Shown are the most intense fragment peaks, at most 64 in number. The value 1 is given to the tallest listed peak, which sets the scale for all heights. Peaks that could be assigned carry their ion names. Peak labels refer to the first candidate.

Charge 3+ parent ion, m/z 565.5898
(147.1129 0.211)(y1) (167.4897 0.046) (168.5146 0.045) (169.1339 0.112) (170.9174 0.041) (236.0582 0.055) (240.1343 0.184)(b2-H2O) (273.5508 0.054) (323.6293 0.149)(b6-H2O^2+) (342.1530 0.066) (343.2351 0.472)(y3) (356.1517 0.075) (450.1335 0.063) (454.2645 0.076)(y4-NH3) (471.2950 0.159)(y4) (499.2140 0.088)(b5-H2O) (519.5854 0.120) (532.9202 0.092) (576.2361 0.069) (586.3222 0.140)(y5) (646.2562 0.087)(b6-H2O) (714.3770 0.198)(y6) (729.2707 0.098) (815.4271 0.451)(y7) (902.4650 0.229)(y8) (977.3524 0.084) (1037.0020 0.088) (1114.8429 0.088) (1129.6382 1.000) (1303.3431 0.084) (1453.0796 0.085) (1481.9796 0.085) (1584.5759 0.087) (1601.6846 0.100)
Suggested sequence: EKGSDM(+15.99)ESTQDQPVK
P(correct): 0.99
Formula: C67H111N19O30S
Calculated mass: 1693.7465 Da
Explained intensity: 48%
Cleavages seen: 7 of 14
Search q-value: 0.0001
Observed mass: 1693.748 Da
Order not fixed by the main ion series: E1-E7, P13-V14

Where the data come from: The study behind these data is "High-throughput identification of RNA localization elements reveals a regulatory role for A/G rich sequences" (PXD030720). The origin of the sample is Mus musculus. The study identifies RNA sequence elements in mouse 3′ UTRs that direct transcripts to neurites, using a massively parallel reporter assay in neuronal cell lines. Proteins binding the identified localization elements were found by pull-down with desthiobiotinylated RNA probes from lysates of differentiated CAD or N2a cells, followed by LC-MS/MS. Conditions of this sample: material: RNA pull-down eluate from differentiated neuronal cell lysate; extract: desthiobiotinylated RNA affinity purification. Proteins were proteolysed with trypsin. Instrument = Q Exactive HF. Multiply charged fragments may be listed at their singly charged m/z, since the data were charge-deconvoluted.